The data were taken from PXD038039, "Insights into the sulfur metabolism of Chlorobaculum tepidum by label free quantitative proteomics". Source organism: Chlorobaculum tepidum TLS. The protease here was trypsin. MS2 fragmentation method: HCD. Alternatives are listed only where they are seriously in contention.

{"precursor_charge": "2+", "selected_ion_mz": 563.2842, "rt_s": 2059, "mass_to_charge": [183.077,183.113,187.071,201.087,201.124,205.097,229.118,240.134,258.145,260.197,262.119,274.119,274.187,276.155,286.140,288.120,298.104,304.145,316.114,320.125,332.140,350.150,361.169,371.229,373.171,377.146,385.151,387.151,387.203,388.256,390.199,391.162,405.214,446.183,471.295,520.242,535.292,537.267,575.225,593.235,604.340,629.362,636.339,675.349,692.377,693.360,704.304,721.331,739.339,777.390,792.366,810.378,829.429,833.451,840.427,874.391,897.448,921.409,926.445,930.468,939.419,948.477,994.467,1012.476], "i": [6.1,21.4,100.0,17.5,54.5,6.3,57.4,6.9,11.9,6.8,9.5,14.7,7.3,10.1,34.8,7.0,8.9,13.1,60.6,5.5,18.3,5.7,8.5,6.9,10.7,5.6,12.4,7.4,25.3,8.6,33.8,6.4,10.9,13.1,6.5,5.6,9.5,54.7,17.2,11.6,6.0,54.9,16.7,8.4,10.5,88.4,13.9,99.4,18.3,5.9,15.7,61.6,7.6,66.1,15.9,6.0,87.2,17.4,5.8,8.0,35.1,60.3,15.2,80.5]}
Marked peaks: 260.197 is y2, 388.256 is y3, 535.292 is y4, 636.339 is y5, 693.360 is y6, 840.427 is y7, 897.448 is y8, 1012.476 is y9, 229.118 is b2, 286.140 is b3, 371.229 is y3-NH3, 471.295 is y4-CH4SO, 629.362 is y6-CH4SO, 675.349 is y6-H2O, 833.451 is y8-CH4SO, 948.477 is y9-CH4SO, 994.467 is y9-H2O, 201.124 is a2, 258.145 is a3, 262.119 is int. GFG, 320.125 is int. DGF, 377.146 is int. DGFG
Likeliest peptide: IDGFGTM[Oxidation]QLK (confidence 99%)
PTMs: oxidation on M7; Matched intensity: 46%; Bonds covered: 8 of 9; Neutral mass: 1124.554 Da